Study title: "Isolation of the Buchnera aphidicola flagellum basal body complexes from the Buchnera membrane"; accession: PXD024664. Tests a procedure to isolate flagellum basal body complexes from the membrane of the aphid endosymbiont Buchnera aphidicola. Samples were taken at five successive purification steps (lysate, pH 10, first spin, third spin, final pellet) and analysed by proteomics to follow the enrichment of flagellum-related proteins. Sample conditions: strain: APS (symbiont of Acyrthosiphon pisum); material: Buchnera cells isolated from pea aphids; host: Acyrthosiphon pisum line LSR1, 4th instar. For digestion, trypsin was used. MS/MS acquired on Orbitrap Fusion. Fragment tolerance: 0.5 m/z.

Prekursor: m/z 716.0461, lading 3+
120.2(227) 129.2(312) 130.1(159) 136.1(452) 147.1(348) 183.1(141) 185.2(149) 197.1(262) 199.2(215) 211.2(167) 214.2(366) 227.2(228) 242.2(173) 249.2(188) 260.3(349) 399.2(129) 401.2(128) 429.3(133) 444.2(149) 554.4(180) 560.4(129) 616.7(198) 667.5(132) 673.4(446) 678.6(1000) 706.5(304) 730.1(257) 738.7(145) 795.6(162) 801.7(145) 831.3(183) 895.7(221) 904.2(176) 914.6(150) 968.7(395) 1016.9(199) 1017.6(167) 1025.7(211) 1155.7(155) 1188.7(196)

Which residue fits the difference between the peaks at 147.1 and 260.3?
The gap amounts to 113.2; the matching residue is leucine or isoleucine (L/I) at residue mass 113.1.

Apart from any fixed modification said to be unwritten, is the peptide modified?
No, there is none to report.

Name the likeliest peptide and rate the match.
IPEQEYYDHGILMIAILK (confident, 99%)

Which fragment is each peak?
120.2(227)[none] 129.2(312)[y1-H2O] 130.1(159)[none] 136.1(452)[imm(Y)] 147.1(348)[y1] 183.1(141)[a2] 185.2(149)[none] 197.1(262)[none] 199.2(215)[none] 211.2(167)[b2] 214.2(366)[none] 227.2(228)[none] 242.2(173)[y2-H2O] 249.2(188)[none] 260.3(349)[y2] 399.2(129)[none] 401.2(128)[y7²⁺] 429.3(133)[none] 444.2(149)[y4] 554.4(180)[none] 560.4(129)[y14³⁺] 616.7(198)[b10²⁺] 667.5(132)[none] 673.4(446)[b11²⁺] 678.6(1000)[y17³⁺] 706.5(304)[none] 730.1(257)[b12²⁺] 738.7(145)[none] 795.6(162)[b13²⁺] 801.7(145)[y7] 831.3(183)[none] 895.7(221)[none] 904.2(176)[y15²⁺] 914.6(150)[y8] 968.7(395)[y16²⁺] 1016.9(199)[y17²⁺] 1017.6(167)[none] 1025.7(211)[none] 1155.7(155)[none] 1188.7(196)[none]

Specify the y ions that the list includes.
y1, y2, y4, y7, y8, y14, y15, y16 and y17.

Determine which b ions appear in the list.
b2, b10, b11, b12 and b13.

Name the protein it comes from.
Ketol-acid reductoisomerase (NADP(+)) (ilvC, P57655), residues 348 to 365.

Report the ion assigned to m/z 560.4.
Ion y14³⁺ is the peak at m/z 560.4: the last 14 residues (EYYDHGILMIAILK), charge 3+.